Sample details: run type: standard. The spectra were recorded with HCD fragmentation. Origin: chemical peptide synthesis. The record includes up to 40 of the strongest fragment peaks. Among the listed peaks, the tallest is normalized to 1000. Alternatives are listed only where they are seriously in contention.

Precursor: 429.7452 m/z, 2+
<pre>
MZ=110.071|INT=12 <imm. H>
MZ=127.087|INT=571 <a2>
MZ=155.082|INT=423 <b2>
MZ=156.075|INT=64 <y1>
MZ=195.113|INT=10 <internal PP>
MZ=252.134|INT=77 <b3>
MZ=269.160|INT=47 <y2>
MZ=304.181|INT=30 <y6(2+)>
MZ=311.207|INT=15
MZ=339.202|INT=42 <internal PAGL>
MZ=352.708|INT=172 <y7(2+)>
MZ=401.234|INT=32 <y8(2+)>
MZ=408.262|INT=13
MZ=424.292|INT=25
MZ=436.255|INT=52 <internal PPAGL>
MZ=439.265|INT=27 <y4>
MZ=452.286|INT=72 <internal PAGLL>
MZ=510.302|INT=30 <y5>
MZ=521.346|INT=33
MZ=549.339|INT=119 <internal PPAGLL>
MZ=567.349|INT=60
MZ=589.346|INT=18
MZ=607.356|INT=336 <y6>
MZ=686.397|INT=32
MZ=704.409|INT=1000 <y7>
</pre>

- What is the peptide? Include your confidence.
  GPPPAGLLH
Posterior probability: 99%